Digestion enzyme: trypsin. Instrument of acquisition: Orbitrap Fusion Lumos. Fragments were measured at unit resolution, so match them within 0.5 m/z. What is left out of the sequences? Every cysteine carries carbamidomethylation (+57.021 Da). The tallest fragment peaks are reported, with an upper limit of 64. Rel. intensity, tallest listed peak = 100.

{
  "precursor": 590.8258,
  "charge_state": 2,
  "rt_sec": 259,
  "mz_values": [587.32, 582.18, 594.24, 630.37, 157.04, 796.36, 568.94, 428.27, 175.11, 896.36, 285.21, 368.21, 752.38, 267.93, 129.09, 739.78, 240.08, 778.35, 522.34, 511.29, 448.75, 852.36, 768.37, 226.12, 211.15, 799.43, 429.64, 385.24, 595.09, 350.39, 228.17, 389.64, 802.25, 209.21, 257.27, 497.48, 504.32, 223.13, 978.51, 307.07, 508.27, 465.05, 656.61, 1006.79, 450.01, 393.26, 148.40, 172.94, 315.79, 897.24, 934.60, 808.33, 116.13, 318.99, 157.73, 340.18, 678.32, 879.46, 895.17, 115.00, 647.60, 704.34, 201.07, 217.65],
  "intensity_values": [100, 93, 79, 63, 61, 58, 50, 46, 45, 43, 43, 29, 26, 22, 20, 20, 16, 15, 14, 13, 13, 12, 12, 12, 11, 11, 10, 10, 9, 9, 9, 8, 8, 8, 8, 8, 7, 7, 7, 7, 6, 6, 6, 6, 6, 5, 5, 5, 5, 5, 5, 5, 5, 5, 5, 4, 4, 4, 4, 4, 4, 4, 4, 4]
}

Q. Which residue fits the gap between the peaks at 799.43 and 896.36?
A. They sit 96.93 apart, and that matches proline (P) (residue mass 97.05).

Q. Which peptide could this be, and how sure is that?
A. {"RQPPDTTPLR": "confident, 99%"}

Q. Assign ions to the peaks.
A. y1 175.11 | y3 385.24 | y5 587.32 | y7 799.43 | y8 896.36 | y8^2+ 448.75 | b2 285.21 | b5 594.24 | b7 796.36 | y1-18 157.04 | y3-17 368.21 | y8-17 879.46 | b6-17 678.32 | b7-18 778.35 | a1 129.09 | a2 257.27 | a7 768.37 | a9 978.51 | p-18^2+ 582.18 | b5 isotope 595.09 | y8 isotope 897.24

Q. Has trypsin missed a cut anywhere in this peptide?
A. Yes, 1; the enzyme did not cut after R1.

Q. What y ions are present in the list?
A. y1, y3, y5, y7 and y8.

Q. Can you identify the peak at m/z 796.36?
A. The peak at m/z 796.36 belongs to b7, i.e. the first 7 residues (RQPPDTT), charge 1+.